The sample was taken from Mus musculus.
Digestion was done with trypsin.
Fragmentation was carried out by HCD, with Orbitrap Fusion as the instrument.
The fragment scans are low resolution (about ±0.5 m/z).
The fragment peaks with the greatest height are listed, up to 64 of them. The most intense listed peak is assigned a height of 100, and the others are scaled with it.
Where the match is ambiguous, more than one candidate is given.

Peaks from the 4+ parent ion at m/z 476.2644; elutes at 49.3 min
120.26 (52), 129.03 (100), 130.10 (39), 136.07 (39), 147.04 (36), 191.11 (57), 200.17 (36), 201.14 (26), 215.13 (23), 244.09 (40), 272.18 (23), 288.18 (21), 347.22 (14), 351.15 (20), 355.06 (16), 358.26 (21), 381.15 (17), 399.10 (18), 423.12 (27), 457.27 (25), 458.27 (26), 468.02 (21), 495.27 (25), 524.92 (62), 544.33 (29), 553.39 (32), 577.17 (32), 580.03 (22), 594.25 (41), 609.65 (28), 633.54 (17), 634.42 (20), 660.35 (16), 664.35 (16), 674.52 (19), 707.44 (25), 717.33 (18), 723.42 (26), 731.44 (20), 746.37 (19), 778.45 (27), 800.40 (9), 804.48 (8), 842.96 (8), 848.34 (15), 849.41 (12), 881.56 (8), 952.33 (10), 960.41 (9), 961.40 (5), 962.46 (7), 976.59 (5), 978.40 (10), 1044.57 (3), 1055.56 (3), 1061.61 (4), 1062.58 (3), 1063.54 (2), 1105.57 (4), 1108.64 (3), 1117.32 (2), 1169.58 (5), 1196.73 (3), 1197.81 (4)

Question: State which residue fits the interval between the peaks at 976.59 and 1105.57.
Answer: The spacing of 128.98 matches glutamate (E), whose residue mass is 129.04.

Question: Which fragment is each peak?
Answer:
147.04: y(1) +K
347.22: y(3) +SL
717.33: y(6) +KEL
848.34: y(7) +M
976.59: y(8) +K
1105.57: y(9) +E
553.39: y(9)^2+
674.52: y(11)^2+ +EL
731.44: y(12)^2+ +N
200.17: b(2) +QA
778.45: b(13)^2+
129.03: y(1)-H2O
544.33: y(9)-H2O^2+
842.96: y(14)-H2O^2+
423.12: b(4)-H2O

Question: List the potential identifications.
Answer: QALQNELEKMKELSLK
Confidence: 98%
Runners-up: none found